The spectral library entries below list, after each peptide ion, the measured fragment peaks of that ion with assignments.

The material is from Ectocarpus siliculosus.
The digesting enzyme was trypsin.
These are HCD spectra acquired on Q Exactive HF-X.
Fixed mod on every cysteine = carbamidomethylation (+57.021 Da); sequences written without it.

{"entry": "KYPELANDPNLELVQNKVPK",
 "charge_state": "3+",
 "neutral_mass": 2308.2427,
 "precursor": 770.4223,
 "msms": [[175.119,7.1],[183.149,7.3],[199.107,8.8],[199.181,7.2],[210.025,4.8],[211.145,7.2],[212.103,9.1],[215.205,6.6],[226.120,4.2],[226.155,12.3,"y2-H2O"],[227.103,18.5],[243.142,5.9],[244.166,67.2,"y2"],[245.172,7.6],[247.145,9.1],[253.177,4.8],[274.156,6.2,"b2-H2O"],[275.138,4.3,"b2-NH3"],[292.164,18.9,"b2"],[327.227,4.9],[329.183,4.8],[340.187,12.0,"PEL internal"],[342.214,4.7,"NKV internal"],[343.234,6.6,"y3"],[344.181,27.8],[371.204,5.0,"b3-H2O"],[389.144,4.4],[410.240,4.5],[411.223,6.3,"PELA internal"],[415.219,8.0],[453.246,4.4],[460.220,4.2],[463.294,4.3,"y8²⁺"],[470.272,11.6,"VQNK internal"],[488.246,10.3],[528.326,6.1],[552.787,4.3],[569.347,9.6],[585.370,6.1,"y5"],[614.326,4.8,"b5-NH3"],[628.324,5.0,"b11²⁺"],[631.344,5.1,"b5"],[640.293,24.5,"PELAND internal"],[643.355,14.9],[673.372,16.7,"y18³⁺"],[682.421,7.7],[689.904,13.8,"y12²⁺"],[692.835,4.6,"b12²⁺"],[694.295,4.8],[696.295,7.8],[696.410,4.2,"y6-NH3"],[702.379,5.1,"b6"],[703.297,13.5],[713.432,15.6,"y6"],[718.793,15.6],[725.320,6.6],[728.048,4.4],[739.805,9.7],[740.297,13.8],[743.358,5.7],[748.807,100.0],[753.433,6.4],[754.411,5.1],[761.807,13.4],[762.311,18.3],[803.357,6.6],[804.426,7.1,"y14²⁺"],[811.462,6.4],[812.504,16.6,"y7"],[815.423,4.5],[816.430,8.1,"b7"],[839.955,8.7,"y15²⁺"],[851.386,5.3],[879.453,5.5],[887.969,6.6],[888.483,12.1],[896.498,11.4,"y16²⁺"],[918.417,6.5],[919.423,9.5],[925.589,15.9,"y8"],[926.580,5.9],[931.449,25.2,"b8"],[958.504,4.3],[961.512,6.0],[962.484,6.5],[964.471,6.5],[988.417,7.4],[1001.028,5.0,"y18-NH3²⁺"],[1001.522,7.0,"y18-NH3²⁺ M+1"],[1009.550,40.5,"y18²⁺"],[1033.539,8.5,"b18²⁺"],[1034.059,8.4],[1036.557,4.9],[1054.640,13.2,"y9"],[1091.570,9.3],[1093.517,5.3],[1135.669,8.7],[1142.548,16.2,"b10"],[1378.810,13.9,"y12"],[1385.664,4.5]]}
Conf.: 0.99